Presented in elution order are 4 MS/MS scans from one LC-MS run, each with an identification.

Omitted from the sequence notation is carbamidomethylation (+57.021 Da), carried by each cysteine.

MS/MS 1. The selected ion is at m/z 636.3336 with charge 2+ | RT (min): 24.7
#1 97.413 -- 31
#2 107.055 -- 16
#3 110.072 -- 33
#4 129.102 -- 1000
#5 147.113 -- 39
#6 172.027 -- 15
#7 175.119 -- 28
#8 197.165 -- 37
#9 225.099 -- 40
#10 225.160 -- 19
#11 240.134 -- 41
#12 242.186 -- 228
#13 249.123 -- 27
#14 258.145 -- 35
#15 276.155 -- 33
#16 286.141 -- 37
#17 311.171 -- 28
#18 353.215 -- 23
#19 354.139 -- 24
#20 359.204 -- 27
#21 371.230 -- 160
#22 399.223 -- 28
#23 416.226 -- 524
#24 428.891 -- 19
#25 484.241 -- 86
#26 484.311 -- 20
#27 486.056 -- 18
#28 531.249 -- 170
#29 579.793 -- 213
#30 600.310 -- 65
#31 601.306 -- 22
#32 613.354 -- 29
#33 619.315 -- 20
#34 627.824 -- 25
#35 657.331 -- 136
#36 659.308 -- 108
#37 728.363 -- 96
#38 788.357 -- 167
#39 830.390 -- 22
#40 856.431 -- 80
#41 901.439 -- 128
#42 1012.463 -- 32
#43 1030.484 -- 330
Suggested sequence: LKEIEQN(+0.98)GPSR - very high, 99%
Fragment ions:
#1 97.413 -- 31 "n/a"
#2 107.055 -- 16 "n/a"
#3 110.072 -- 33 "n/a"
#4 129.102 -- 1000 "n/a"
#5 147.113 -- 39 "n/a"
#6 172.027 -- 15 "n/a"
#7 175.119 -- 28 "y1"
#8 197.165 -- 37 "n/a"
#9 225.099 -- 40 "n/a"
#10 225.160 -- 19 "b2-17"
#11 240.134 -- 41 "int(KE-18)"
#12 242.186 -- 228 "b2"
#13 249.123 -- 27 "n/a"
#14 258.145 -- 35 "int(KE)"
#15 276.155 -- 33 "n/a"
#16 286.141 -- 37 "n/a"
#17 311.171 -- 28 "n/a"
#18 353.215 -- 23 "b3-18"
#19 354.139 -- 24 "n/a"
#20 359.204 -- 27 "y3"
#21 371.230 -- 160 "b3"
#22 399.223 -- 28 "n/a"
#23 416.226 -- 524 "y4"
#24 428.891 -- 19 "n/a"
#25 484.241 -- 86 "n/a"
#26 484.311 -- 20 "b4"
#27 486.056 -- 18 "n/a"
#28 531.249 -- 170 "y5"
#29 579.793 -- 213 "y10^2+"
#30 600.310 -- 65 "n/a"
#31 601.306 -- 22 "n/a"
#32 613.354 -- 29 "b5"
#33 619.315 -- 20 "n/a"
#34 627.824 -- 25 "p-17^2+"
#35 657.331 -- 136 "n/a"
#36 659.308 -- 108 "y6"
#37 728.363 -- 96 "n/a"
#38 788.357 -- 167 "y7"
#39 830.390 -- 22 "n/a"
#40 856.431 -- 80 "b7"
#41 901.439 -- 128 "y8"
#42 1012.463 -- 32 "y9-18"
#43 1030.484 -- 330 "y9"

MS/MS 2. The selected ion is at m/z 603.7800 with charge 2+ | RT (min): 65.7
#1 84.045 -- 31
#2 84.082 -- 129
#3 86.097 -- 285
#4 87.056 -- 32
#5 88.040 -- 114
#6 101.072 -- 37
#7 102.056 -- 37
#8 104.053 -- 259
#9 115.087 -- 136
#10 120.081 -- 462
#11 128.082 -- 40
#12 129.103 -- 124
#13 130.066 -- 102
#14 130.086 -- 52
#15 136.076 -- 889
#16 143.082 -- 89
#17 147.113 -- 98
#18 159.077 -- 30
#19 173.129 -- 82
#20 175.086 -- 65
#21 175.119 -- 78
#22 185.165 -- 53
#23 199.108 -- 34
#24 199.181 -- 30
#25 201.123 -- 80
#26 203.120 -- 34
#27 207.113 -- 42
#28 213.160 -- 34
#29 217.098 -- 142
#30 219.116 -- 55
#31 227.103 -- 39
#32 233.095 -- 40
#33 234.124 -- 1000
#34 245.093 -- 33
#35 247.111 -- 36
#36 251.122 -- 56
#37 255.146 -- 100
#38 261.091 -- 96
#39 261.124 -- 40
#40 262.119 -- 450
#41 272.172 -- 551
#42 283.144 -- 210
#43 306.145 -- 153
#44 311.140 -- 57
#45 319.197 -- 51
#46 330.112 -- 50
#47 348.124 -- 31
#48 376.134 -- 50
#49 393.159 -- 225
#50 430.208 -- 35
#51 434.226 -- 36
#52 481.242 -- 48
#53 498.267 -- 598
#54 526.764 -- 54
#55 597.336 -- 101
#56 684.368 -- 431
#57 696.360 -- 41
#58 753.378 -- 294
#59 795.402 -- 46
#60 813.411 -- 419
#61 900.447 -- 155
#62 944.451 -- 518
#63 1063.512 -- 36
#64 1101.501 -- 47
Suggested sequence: NFMESVPEPR isolated at M+1 - high, 90%
Fragment ions:
#1 84.045 -- 31 "Imm-E-18"
#2 84.082 -- 129 "n/a"
#3 86.097 -- 285 "n/a"
#4 87.056 -- 32 "a1"
#5 88.040 -- 114 "n/a"
#6 101.072 -- 37 "n/a"
#7 102.056 -- 37 "Imm-E"
#8 104.053 -- 259 "Imm-M"
#9 115.087 -- 136 "n/a"
#10 120.081 -- 462 "Imm-F"
#11 128.082 -- 40 "n/a"
#12 129.103 -- 124 "n/a"
#13 130.066 -- 102 "n/a"
#14 130.086 -- 52 "n/a"
#15 136.076 -- 889 "n/a"
#16 143.082 -- 89 "n/a"
#17 147.113 -- 98 "n/a"
#18 159.077 -- 30 "n/a"
#19 173.129 -- 82 "n/a"
#20 175.086 -- 65 "n/a"
#21 175.119 -- 78 "y1"
#22 185.165 -- 53 "n/a"
#23 199.108 -- 34 "int(PE-28)"
#24 199.181 -- 30 "n/a"
#25 201.123 -- 80 "n/a"
#26 203.120 -- 34 "n/a"
#27 207.113 -- 42 "n/a"
#28 213.160 -- 34 "n/a"
#29 217.098 -- 142 "n/a"
#30 219.116 -- 55 "n/a"
#31 227.103 -- 39 "int(PE)"
#32 233.095 -- 40 "int(ME-28)"
#33 234.124 -- 1000 "a2"
#34 245.093 -- 33 "b2-17"
#35 247.111 -- 36 "n/a"
#36 251.122 -- 56 "n/a"
#37 255.146 -- 100 "y2-17"
#38 261.091 -- 96 "int(ME)"
#39 261.124 -- 40 "n/a"
#40 262.119 -- 450 "b2"
#41 272.172 -- 551 "y2"
#42 283.144 -- 210 "n/a"
#43 306.145 -- 153 "n/a"
#44 311.140 -- 57 "n/a"
#45 319.197 -- 51 "n/a"
#46 330.112 -- 50 "int(MES-18)"
#47 348.124 -- 31 "int(MES)"
#48 376.134 -- 50 "b3-17"
#49 393.159 -- 225 "b3"
#50 430.208 -- 35 "n/a"
#51 434.226 -- 36 "n/a"
#52 481.242 -- 48 "y4-17"
#53 498.267 -- 598 "y4"
#54 526.764 -- 54 "n/a"
#55 597.336 -- 101 "y5"
#56 684.368 -- 431 "y6"
#57 696.360 -- 41 "n/a"
#58 753.378 -- 294 "n/a"
#59 795.402 -- 46 "y7-18"
#60 813.411 -- 419 "y7"
#61 900.447 -- 155 "n/a"
#62 944.451 -- 518 "y8"
#63 1063.512 -- 36 "n/a"
#64 1101.501 -- 47 "n/a"

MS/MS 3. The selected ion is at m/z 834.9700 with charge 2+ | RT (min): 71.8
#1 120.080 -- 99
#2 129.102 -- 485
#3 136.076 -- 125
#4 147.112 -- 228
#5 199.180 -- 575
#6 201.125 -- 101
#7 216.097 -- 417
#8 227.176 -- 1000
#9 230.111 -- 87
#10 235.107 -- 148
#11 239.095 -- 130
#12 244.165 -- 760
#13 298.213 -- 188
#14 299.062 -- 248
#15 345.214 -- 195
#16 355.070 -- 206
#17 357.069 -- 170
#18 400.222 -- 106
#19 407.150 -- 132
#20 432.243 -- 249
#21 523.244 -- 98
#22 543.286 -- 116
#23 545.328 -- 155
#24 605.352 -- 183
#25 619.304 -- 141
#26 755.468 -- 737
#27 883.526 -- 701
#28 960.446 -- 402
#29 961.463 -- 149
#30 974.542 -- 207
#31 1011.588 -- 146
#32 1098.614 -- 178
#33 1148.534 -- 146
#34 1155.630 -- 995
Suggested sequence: LLASQGSQGAPLLSTPK isolated at M+1 - high, 90%
Fragment ions:
#1 120.080 -- 99 "n/a"
#2 129.102 -- 485 "y1-18"
#3 136.076 -- 125 "n/a"
#4 147.112 -- 228 "y1"
#5 199.180 -- 575 "a2"
#6 201.125 -- 101 "int(LS)"
#7 216.097 -- 417 "int(SQ)"
#8 227.176 -- 1000 "b2"
#9 230.111 -- 87 "n/a"
#10 235.107 -- 148 "n/a"
#11 239.095 -- 130 "n/a"
#12 244.165 -- 760 "y2"
#13 298.213 -- 188 "b3"
#14 299.062 -- 248 "n/a"
#15 345.214 -- 195 "y3"
#16 355.070 -- 206 "n/a"
#17 357.069 -- 170 "n/a"
#18 400.222 -- 106 "int(LASQ)"
#19 407.150 -- 132 "n/a"
#20 432.243 -- 249 "y4"
#21 523.244 -- 98 "n/a"
#22 543.286 -- 116 "n/a"
#23 545.328 -- 155 "y5"
#24 605.352 -- 183 "n/a"
#25 619.304 -- 141 "n/a"
#26 755.468 -- 737 "y7"
#27 883.526 -- 701 "y9"
#28 960.446 -- 402 "n/a"
#29 961.463 -- 149 "n/a"
#30 974.542 -- 207 "n/a"
#31 1011.588 -- 146 "y10"
#32 1098.614 -- 178 "y11"
#33 1148.534 -- 146 "n/a"
#34 1155.630 -- 995 "y12"

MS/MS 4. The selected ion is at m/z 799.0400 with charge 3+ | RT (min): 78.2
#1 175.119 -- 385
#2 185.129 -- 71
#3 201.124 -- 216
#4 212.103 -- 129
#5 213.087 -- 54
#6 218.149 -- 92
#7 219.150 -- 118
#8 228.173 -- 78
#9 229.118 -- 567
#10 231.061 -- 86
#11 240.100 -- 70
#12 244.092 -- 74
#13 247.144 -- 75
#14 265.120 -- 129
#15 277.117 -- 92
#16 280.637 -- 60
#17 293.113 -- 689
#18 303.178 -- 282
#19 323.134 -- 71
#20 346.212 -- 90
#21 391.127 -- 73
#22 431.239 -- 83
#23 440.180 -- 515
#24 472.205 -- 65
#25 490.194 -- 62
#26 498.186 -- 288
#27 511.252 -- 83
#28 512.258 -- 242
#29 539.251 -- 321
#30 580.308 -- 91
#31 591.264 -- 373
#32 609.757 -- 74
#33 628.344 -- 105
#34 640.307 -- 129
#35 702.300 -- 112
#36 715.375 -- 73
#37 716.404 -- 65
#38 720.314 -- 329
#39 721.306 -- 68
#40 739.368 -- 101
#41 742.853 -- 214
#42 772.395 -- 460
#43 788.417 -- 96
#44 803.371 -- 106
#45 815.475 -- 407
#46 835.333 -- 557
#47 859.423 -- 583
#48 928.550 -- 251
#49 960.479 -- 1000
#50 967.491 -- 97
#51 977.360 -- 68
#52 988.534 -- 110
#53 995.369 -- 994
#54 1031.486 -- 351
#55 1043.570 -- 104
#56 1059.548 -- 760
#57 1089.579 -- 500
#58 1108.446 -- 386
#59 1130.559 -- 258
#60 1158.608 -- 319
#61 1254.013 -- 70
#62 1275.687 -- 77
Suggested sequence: VEVKPYVLDDQLCDECQGAR isolated at M+1 - high, 90%
Fragment ions:
#1 175.119 -- 385 "y1"
#2 185.129 -- 71 "n/a"
#3 201.124 -- 216 "a2"
#4 212.103 -- 129 "n/a"
#5 213.087 -- 54 "n/a"
#6 218.149 -- 92 "n/a"
#7 219.150 -- 118 "n/a"
#8 228.173 -- 78 "int(VK)"
#9 229.118 -- 567 "b2"
#10 231.061 -- 86 "int(DD)"
#11 240.100 -- 70 "n/a"
#12 244.092 -- 74 "int(DQ)"
#13 247.144 -- 75 "n/a"
#14 265.120 -- 129 "n/a"
#15 277.117 -- 92 "n/a"
#16 280.637 -- 60 "n/a"
#17 293.113 -- 689 "n/a"
#18 303.178 -- 282 "y3"
#19 323.134 -- 71 "n/a"
#20 346.212 -- 90 "n/a"
#21 391.127 -- 73 "n/a"
#22 431.239 -- 83 "y4"
#23 440.180 -- 515 "n/a"
#24 472.205 -- 65 "int(LDDQ)"
#25 490.194 -- 62 "n/a"
#26 498.186 -- 288 "y8^2+"
#27 511.252 -- 83 "n/a"
#28 512.258 -- 242 "n/a"
#29 539.251 -- 321 "n/a"
#30 580.308 -- 91 "n/a"
#31 591.264 -- 373 "y5"
#32 609.757 -- 74 "y10-18^2+"
#33 628.344 -- 105 "n/a"
#34 640.307 -- 129 "n/a"
#35 702.300 -- 112 "y6-18"
#36 715.375 -- 73 "n/a"
#37 716.404 -- 65 "b6"
#38 720.314 -- 329 "y6"
#39 721.306 -- 68 "n/a"
#40 739.368 -- 101 "n/a"
#41 742.853 -- 214 "n/a"
#42 772.395 -- 460 "n/a"
#43 788.417 -- 96 "n/a"
#44 803.371 -- 106 "n/a"
#45 815.475 -- 407 "b7"
#46 835.333 -- 557 "y7"
#47 859.423 -- 583 "n/a"
#48 928.550 -- 251 "b8"
#49 960.479 -- 1000 "n/a"
#50 967.491 -- 97 "n/a"
#51 977.360 -- 68 "y8-18"
#52 988.534 -- 110 "n/a"
#53 995.369 -- 994 "y8"
#54 1031.486 -- 351 "n/a"
#55 1043.570 -- 104 "b9"
#56 1059.548 -- 760 "n/a"
#57 1089.579 -- 500 "n/a"
#58 1108.446 -- 386 "y9"
#59 1130.559 -- 258 "n/a"
#60 1158.608 -- 319 "b10"
#61 1254.013 -- 70 "n/a"
#62 1275.687 -- 77 "n/a"

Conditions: The sample is from Homo sapiens. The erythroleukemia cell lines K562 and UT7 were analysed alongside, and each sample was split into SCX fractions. Sample details: material: cord blood-derived erythroid cells; fraction: SCX fraction 2; method: Q Exactive, label-free. The proteins underwent trypsin digestion. Peptides were fragmented with HCD.